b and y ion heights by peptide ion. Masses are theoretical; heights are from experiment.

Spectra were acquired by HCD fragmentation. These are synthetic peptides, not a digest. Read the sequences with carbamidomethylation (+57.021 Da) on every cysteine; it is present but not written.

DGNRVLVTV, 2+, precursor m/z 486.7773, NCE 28
mz: 754.421; y: 100; annotation: b7 / mz: 219.134; y: 71; annotation: y2 / mz: 655.352; y: 46; annotation: b6 / mz: 855.468; y: 23; annotation: b8 / mz: 118.086; y: 22; annotation: y1 / mz: 428.238; y: 10; annotation: b8++
mz: 542.268; y: 10; annotation: b5 / mz: 328.180; y: 6; annotation: b6++ / mz: 443.200; y: 6; annotation: b4 / mz: 318.202; y: 3; annotation: y3 / mz: 377.714; y: 3; annotation: b7++ / mz: 271.638; y: 1; annotation: b5++

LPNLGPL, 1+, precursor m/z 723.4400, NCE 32
mz: 325.187; y: 100; annotation: b3 / mz: 229.155; y: 39; annotation: y2 / mz: 495.293; y: 36; annotation: b5 / mz: 610.356; y: 36; annotation: y6 / mz: 438.271; y: 33; annotation: b4 / mz: 286.176; y: 20; annotation: y3
mz: 211.144; y: 16; annotation: b2 / mz: 399.260; y: 9; annotation: y4 / mz: 513.303; y: 7; annotation: y5 / mz: 592.345; y: 6; annotation: b6

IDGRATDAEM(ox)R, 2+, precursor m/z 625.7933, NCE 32
mz: 511.738; y: 100; annotation: y9++ / mz: 729.353; y: 25; annotation: b7 / mz: 929.432; y: 20; annotation: b9 / mz: 522.234; y: 17; annotation: y4 / mz: 322.154; y: 12; annotation: y2 / mz: 175.119; y: 5; annotation: y1
mz: 809.346; y: 3; annotation: y7 / mz: 229.118; y: 2; annotation: b2 / mz: 442.241; y: 2; annotation: b4 / mz: 738.309; y: 2; annotation: y6 / mz: 800.390; y: 2; annotation: b8 / mz: 1076.468; y: 2; annotation: b10
mz: 637.261; y: 1; annotation: y5

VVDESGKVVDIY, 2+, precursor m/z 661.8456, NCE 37
mz: 182.081; y: 100; annotation: y1 / mz: 199.144; y: 95; annotation: b2 / mz: 314.171; y: 73; annotation: b3 / mz: 715.362; y: 70; annotation: b7 / mz: 814.430; y: 36; annotation: b8 / mz: 1028.526; y: 31; annotation: b10
mz: 295.165; y: 19; annotation: y2 / mz: 443.214; y: 14; annotation: b4 / mz: 530.246; y: 10; annotation: b5 / mz: 913.499; y: 9; annotation: b9 / mz: 587.267; y: 5; annotation: b6 / mz: 1124.547; y: 5; annotation: y10
mz: 793.445; y: 3; annotation: y7 / mz: 880.477; y: 3; annotation: y8 / mz: 736.424; y: 2; annotation: y6 / mz: 1009.520; y: 2; annotation: y9

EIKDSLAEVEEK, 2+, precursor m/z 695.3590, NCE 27
mz: 574.296; y: 100; annotation: y10++ / mz: 1019.489; y: 62; annotation: y9 / mz: 630.838; y: 33; annotation: y11++ / mz: 704.346; y: 31; annotation: y6 / mz: 904.462; y: 29; annotation: y8 / mz: 1147.584; y: 27; annotation: y10
mz: 276.155; y: 25; annotation: y2 / mz: 504.266; y: 18; annotation: y4 / mz: 405.198; y: 15; annotation: y3 / mz: 147.113; y: 13; annotation: y1 / mz: 633.309; y: 13; annotation: y5 / mz: 817.430; y: 13; annotation: y7
mz: 486.256; y: 9; annotation: b4 / mz: 243.134; y: 7; annotation: b2 / mz: 886.452; y: 6; annotation: b8 / mz: 1114.563; y: 6; annotation: b10 / mz: 573.288; y: 4; annotation: b5 / mz: 985.520; y: 4; annotation: b9
mz: 1243.605; y: 4; annotation: b11 / mz: 371.229; y: 3; annotation: b3 / mz: 757.409; y: 2; annotation: b7 / mz: 493.264; y: 1; annotation: b9++

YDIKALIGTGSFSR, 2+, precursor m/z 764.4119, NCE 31
mz: 711.342; y: 100; annotation: y7 / mz: 1008.547; y: 84; annotation: y10 / mz: 824.426; y: 64; annotation: y8 / mz: 937.510; y: 59; annotation: y9 / mz: 591.314; y: 33; annotation: b5 / mz: 568.825; y: 31; annotation: y11++
mz: 625.367; y: 31; annotation: y12++ / mz: 279.098; y: 27; annotation: b2 / mz: 704.398; y: 25; annotation: b6 / mz: 1136.642; y: 17; annotation: y11 / mz: 654.321; y: 14; annotation: y6 / mz: 817.482; y: 13; annotation: b7
mz: 392.182; y: 11; annotation: b3 / mz: 553.273; y: 11; annotation: y5 / mz: 520.277; y: 8; annotation: b4 / mz: 175.119; y: 6; annotation: y1 / mz: 262.151; y: 3; annotation: y2 / mz: 409.219; y: 3; annotation: y3
mz: 682.880; y: 3; annotation: y13++ / mz: 496.251; y: 2; annotation: y4 / mz: 560.306; y: 2; annotation: b11++ / mz: 1249.726; y: 2; annotation: y12 / mz: 874.503; y: 1; annotation: b8 / mz: 975.551; y: 1; annotation: b9

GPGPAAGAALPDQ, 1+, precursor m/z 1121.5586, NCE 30
mz: 763.410; y: 100; annotation: b10 / mz: 359.156; y: 55; annotation: y3 / mz: 650.326; y: 53; annotation: b9 / mz: 451.230; y: 34; annotation: b6 / mz: 380.193; y: 26; annotation: b5 / mz: 579.289; y: 22; annotation: b8
mz: 472.240; y: 16; annotation: y4 / mz: 508.251; y: 15; annotation: b7 / mz: 975.489; y: 7; annotation: b12 / mz: 309.156; y: 5; annotation: b4 / mz: 155.081; y: 4; annotation: b2 / mz: 262.103; y: 4; annotation: y2
mz: 147.076; y: 3; annotation: y1 / mz: 212.103; y: 3; annotation: b3 / mz: 671.336; y: 3; annotation: y7 / mz: 910.463; y: 3; annotation: y10 / mz: 967.484; y: 3; annotation: y11 / mz: 1064.537; y: 2; annotation: y12